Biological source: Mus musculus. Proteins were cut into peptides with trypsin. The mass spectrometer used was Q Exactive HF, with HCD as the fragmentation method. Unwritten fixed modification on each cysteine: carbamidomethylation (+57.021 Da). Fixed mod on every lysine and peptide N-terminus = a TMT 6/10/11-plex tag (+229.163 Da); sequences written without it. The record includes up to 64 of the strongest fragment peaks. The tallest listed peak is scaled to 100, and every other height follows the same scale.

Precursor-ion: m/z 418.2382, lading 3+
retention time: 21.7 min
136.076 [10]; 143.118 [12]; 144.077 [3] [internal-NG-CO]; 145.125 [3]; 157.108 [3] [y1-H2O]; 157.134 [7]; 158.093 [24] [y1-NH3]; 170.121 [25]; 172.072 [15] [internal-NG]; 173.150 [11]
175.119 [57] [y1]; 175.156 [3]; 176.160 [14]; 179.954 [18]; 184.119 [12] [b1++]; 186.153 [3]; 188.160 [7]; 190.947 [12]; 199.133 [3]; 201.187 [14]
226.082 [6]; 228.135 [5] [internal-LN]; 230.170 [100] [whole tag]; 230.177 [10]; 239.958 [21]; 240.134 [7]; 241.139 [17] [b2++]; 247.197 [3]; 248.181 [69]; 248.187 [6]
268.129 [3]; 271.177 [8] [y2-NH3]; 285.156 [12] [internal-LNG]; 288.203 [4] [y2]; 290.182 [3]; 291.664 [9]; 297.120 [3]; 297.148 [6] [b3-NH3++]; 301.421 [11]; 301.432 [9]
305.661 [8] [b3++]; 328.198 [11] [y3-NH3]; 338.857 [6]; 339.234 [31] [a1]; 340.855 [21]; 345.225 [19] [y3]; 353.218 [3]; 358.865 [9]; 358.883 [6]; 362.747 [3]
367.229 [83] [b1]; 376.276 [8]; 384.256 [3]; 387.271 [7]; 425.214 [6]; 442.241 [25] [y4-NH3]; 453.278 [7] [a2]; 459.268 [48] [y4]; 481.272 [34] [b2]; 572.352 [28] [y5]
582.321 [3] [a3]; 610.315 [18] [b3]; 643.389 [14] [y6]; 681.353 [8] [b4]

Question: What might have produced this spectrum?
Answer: HNEALNGLR (confidence 0.99)